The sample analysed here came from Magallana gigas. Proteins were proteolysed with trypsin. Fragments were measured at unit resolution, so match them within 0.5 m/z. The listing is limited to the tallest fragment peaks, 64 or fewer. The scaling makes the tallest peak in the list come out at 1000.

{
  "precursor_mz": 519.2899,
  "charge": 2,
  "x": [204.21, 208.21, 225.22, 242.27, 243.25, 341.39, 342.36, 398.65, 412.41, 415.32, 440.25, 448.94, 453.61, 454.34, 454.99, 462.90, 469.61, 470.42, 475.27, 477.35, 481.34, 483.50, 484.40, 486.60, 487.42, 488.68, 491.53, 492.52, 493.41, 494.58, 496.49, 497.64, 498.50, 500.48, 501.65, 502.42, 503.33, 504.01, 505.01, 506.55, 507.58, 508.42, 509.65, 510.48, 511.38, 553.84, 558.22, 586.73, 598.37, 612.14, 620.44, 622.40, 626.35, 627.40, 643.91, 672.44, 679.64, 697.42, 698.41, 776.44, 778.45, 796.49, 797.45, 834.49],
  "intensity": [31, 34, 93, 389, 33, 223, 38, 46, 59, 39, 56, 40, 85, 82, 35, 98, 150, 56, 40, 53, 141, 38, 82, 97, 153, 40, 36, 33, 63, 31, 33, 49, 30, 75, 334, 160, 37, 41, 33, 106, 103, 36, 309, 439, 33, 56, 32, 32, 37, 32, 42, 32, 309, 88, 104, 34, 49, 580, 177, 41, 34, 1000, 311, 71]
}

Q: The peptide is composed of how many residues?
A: Number of residues: 10.

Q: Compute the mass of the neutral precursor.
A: It comes to 1036.565 Da, via (m/z − 1.00728) × 2.

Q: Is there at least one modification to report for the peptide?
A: The answer is no.

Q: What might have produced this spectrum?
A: LQVAGEVHGK (99%)

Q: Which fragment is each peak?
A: {"y_8": 796.49, "y_7": 697.42, "p-H2O(2+)": 510.48, "b_2": 242.27, "y_8 M+1": 797.45, "y_6": 626.35, "b_3 or y_3": 341.39, "y_7 M+1": 698.41, "y_9(2+)": 462.90, "b_2-NH3": 225.22, "y_6 M+1": 627.40, "b_8": 834.49, "b_4": 412.41, "y_4": 440.25, "b_6": 598.37, "y_8-H2O": 778.45, "y_2": 204.21}

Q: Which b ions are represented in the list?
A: b2, b4, b6 and b8.

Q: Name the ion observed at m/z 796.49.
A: The ion observed at m/z 796.49 is y_8. It represents the last 8 residues (VAGEVHGK), charge 1+.